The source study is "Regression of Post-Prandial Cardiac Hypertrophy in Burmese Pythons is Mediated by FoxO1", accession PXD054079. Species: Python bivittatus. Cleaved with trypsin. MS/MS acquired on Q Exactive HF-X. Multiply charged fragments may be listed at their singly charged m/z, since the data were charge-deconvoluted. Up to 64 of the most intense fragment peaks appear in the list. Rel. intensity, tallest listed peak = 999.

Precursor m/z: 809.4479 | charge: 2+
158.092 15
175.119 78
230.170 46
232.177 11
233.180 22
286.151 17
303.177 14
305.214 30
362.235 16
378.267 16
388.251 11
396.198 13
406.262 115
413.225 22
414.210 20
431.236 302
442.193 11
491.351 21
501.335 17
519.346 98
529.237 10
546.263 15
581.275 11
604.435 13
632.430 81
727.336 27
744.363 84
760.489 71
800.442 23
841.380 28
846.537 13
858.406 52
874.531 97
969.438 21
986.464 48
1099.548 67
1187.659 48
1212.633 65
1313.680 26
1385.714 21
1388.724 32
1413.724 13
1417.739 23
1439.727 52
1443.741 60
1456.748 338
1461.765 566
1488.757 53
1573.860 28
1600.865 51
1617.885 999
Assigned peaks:
- y1, 175.119
- y2, 303.177
- y3, 431.236
- y4, 546.263
- y6, 744.363
- y7, 858.406
- y8, 986.464
- y9, 1099.548
- y10, 1212.633
- b1, 406.262
- b2, 519.346
- b3, 632.430
- b4, 760.489
- b5, 874.531
- b8, 1187.659
- y1-NH3, 158.092
- y2-NH3, 286.151
- y3-H2O, 413.225
- y3-NH3, 414.210
- y4-NH3, 529.237
- y6-NH3, 727.336
- y7-NH3, 841.380
- y8-NH3, 969.438
- b2-H2O, 501.335
- a1, 378.267
- a2, 491.351
- a3, 604.435
- a5, 846.537
- precursor-H2O²⁺, 800.442
- precursor, 1617.885
- internal-PTDQ, 442.193
- tag ion, 305.214
Peptide: [+304.2071]-TIIQNPTDQQR [confident, 99%]
PTMs: a TMTpro tag on the N-terminus | Molecular formula: C62[13C]7H117N19[15N]2O23 | Error: +0.4 ppm | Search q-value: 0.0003 | Protein match: Proliferation-associated protein 2G4 (PA2G4, A0A9F5II17) | Species: Python bivittatus | Neutral mass: 1616.881 Da | Order taken from the database: P6-T7